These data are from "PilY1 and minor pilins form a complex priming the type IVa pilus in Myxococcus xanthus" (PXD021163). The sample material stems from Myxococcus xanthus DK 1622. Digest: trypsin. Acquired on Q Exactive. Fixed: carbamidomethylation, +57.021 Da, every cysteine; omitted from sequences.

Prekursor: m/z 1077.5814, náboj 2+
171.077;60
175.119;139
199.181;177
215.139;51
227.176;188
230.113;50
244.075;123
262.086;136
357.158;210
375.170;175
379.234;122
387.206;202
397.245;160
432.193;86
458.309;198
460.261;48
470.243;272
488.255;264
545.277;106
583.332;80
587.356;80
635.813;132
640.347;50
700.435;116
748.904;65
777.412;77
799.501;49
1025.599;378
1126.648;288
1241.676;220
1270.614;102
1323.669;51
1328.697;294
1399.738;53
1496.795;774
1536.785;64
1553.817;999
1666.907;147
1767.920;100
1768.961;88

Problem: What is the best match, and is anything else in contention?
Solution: IICTLGPASDTPEVIEGLIR
Estimated confidence: 99%
Could also be: n/a

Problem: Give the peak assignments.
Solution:
175.119 → y1
199.181 → a2
215.139 → int TL
227.176 → b2
244.075 → int CT-H2O
262.086 → int CT
357.158 → int ICT-H2O
375.170 → int ICT
387.206 → b3
432.193 → int CTLG
458.309 → y4
460.261 → a4
470.243 → b4-H2O
488.255 → b4
583.332 → b5-H2O
587.356 → y5
640.347 → b6-H2O
700.435 → y6
748.904 → y14^2+
777.412 → y15^2+
799.501 → y7
1025.599 → y9
1126.648 → y10
1241.676 → y11
1328.697 → y12
1399.738 → y13
1496.795 → y14
1536.785 → y15-NH3
1553.817 → y15
1666.907 → y16

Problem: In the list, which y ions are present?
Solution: y1, y4, y5, y6, y7, y9, y10, y11, y12, y13, y14, y15 and y16.

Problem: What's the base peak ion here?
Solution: The peak at m/z 1553.817 belongs to y15, i.e. the last 15 residues (GPASDTPEVIEGLIR), charge 1+.